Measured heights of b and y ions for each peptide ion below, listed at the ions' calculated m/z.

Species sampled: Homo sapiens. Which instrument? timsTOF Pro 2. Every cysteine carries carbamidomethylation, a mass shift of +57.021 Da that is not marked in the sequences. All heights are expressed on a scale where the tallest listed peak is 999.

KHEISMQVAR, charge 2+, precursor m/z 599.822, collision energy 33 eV
-----
1070.541 | 696 = y9
933.482 | 590 = y8
804.440 | 999 = y7
691.356 | 636 = y6
604.324 | 424 = y5
508.288 | 711 = b4
473.283 | 394 = y4
395.204 | 166 = b3
-----

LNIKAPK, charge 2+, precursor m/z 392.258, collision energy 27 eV
-----
670.425 | 646 = y6
637.403 | 376 = b6
556.382 | 173 = y5
540.350 | 398 = b5
443.298 | 999 = y4
341.218 | 225 = b3
315.203 | 789 = y3
244.166 | 608 = y2
-----

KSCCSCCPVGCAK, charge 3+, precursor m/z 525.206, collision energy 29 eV
-----
1198.447 | 8 = y10
1038.417 | 38 = y9
943.289 | 21 = b7
791.354 | 79 = y7
783.258 | 95 = b6
631.323 | 999 = y6
623.228 | 201 = b5
599.727 | 45 = y10^2
598.719 | 37 = b10^2
570.209 | 18 = b9^2
536.196 | 105 = b4
534.270 | 289 = y5
472.148 | 49 = b7^2
435.202 | 462 = y4
396.181 | 80 = y7^2
392.133 | 51 = b6^2
378.181 | 77 = y3
376.165 | 97 = b3
316.165 | 75 = y6^2
312.117 | 24 = b5^2
268.601 | 68 = b4^2
218.150 | 39 = y2
-----

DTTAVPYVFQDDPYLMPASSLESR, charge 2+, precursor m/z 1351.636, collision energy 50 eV
-----
1352.600 | 284 = b12
1350.672 | 691 = y12
1237.574 | 123 = b11
994.488 | 308 = b9
847.420 | 136 = b8
846.432 | 456 = y8
591.310 | 888 = y5
488.235 | 999 = b5
391.194 | 123 = y3
389.167 | 333 = b4
262.151 | 395 = y2
-----